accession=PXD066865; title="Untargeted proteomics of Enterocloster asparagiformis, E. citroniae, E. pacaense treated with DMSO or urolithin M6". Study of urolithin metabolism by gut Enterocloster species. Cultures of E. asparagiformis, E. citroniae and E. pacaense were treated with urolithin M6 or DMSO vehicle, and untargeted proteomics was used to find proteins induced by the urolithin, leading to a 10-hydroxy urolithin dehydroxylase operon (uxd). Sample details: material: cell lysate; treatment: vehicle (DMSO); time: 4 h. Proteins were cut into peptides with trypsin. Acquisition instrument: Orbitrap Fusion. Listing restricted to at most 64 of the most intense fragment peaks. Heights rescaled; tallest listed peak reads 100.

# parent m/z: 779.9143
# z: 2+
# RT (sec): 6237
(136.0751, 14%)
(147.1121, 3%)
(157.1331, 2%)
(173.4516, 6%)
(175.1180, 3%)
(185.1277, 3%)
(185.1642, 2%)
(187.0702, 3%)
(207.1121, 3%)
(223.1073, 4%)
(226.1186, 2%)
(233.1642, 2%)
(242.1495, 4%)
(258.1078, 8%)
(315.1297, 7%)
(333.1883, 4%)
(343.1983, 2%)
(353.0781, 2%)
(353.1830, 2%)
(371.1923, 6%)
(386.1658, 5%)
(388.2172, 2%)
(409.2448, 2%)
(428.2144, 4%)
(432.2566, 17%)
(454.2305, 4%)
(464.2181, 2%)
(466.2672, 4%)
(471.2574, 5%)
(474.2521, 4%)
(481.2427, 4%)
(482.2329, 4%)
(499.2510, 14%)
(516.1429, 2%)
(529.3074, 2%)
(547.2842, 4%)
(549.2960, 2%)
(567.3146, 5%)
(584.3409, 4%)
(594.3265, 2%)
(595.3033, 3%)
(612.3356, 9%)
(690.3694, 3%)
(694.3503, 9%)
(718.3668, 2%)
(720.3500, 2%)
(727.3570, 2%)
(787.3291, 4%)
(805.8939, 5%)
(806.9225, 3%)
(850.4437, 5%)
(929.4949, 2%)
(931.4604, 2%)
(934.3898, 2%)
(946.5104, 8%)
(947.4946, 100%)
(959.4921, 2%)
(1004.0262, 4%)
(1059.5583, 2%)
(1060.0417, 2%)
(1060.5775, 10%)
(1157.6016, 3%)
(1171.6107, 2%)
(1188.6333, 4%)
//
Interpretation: IAGEQLPGVFN[+0.9840]VSAR
Reliability: almost certain, 99%
Modified residues: deamidation on N11 | Precursor mass error: -0.7 ppm | Bond coverage: 11 of 14 | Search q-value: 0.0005 | Precursor neutral mass: 1557.814 Da
Assigned peaks: [(157.1331, "a2"), (175.1180, "y1"), (185.1277, "b2"), (187.0702, "internal GE"), (242.1495, "b3"), (258.1078, "internal EQ"), (315.1297, "internal GEQ"), (333.1883, "y3"), (343.1983, "a4"), (353.1830, "b4-H2O"), (371.1923, "b4"), (386.1658, "internal AGEQ"), (428.2144, "internal GEQL"), (432.2566, "y4"), (471.2574, "a5"), (474.2521, "y9^2+"), (481.2427, "b5-H2O"), (499.2510, "b5"), (547.2842, "y5"), (584.3409, "a6"), (594.3265, "b6-H2O"), (595.3033, "b6-NH3"), (612.3356, "b6"), (694.3503, "y6"), (850.4437, "y8"), (947.4946, "y9"), (1060.5775, "y10"), (1171.6107, "y11-NH3"), (1188.6333, "y11")]